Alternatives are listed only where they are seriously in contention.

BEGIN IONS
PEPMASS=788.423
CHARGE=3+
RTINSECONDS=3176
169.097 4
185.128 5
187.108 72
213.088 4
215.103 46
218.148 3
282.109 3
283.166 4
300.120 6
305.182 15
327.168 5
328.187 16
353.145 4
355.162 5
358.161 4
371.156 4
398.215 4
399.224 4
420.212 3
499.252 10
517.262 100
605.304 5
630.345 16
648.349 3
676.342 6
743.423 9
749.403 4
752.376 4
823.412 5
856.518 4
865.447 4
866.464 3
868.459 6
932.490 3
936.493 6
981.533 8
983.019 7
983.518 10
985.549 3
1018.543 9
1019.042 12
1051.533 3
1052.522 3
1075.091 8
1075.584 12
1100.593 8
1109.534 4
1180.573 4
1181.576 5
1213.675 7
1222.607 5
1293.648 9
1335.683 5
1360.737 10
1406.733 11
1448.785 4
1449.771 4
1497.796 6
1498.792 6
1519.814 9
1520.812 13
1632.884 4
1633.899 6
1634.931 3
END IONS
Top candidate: DVLATN[-17.0265]GVIHFIDELLIPDSAK
Certainty: medium
Precursor neutral mass: 2362.247 Da
Explained peaks:
185.128,internal LA
187.108,a2
213.088,internal PD
215.103,b2
218.148,y2
282.109,internal PDS-H2O
300.120,internal PDS
305.182,y3
328.187,b3
355.162,internal TN[-17.0265]GV
358.161,internal IDE
371.156,internal PDSA
399.224,b4
420.212,y4
499.252,y5-H2O
517.262,y5
630.345,y6
743.423,y7
749.403,y13^2
856.518,y8
866.464,b9
932.490,y17^2
983.019,y18^2
983.518,y18^2 iso1
985.549,y9
1018.543,y19^2
1019.042,y19^2 iso1
1075.091,y20^2
1075.584,y20^2 iso1
1100.593,y10
1213.675,y11
1360.737,y12
1497.796,y13
1498.792,y13 iso1

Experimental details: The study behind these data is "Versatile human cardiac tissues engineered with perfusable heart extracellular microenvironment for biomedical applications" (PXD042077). Material from Sus scrofa domesticus was analysed. Experimental condition: material: decellularized heart extracellular matrix hydrogel. The digesting enzyme was trypsin. Acquisition details: instrument Q Exactive HF, fragmentation HCD.